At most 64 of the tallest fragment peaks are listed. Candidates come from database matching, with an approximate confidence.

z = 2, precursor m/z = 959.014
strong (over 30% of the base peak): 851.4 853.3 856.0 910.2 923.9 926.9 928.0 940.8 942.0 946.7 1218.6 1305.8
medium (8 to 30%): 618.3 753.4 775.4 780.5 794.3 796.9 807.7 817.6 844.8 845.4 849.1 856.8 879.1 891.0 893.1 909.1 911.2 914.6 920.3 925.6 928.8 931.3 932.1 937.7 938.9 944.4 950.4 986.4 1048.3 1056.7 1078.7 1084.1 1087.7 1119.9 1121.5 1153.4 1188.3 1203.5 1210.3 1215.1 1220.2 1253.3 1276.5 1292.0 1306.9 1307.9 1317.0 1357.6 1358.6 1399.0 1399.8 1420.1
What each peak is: 780.5 b8-18, 817.6 y15(2+), 853.3 y16(2+), 950.4 precursor-18(2+), 1056.7 b10, 1119.9 y10, 1218.6 y11, 1305.8 y12, 1306.9 y12 isotope, 1399.0 b13
Candidates, best first:
1. VIASQLSVEEDKVSPTSK [very strong, 99%]
Formula: C82H141N21O31
Share of listed intensity explained: 17%
Organism: Selaginella moellendorffii
Neutral mass: 1916.013 Da
Residues whose order the peaks leave open: V1-I2, S4-L6, D11-V13, S14-K18

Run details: Source organism: Selaginella moellendorffii. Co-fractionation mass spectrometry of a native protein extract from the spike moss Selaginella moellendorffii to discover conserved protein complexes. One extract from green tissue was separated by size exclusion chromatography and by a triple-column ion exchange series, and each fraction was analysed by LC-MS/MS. Recorded for this sample: run type: fraction series; material: green tissue; extract: native protein extract, size exclusion chromatography; fraction: SEC fraction 30. Enzyme used for proteolysis: trypsin. Acquisition instrument: Orbitrap Fusion Lumos. Fragment m/z values are accurate only to about 0.5.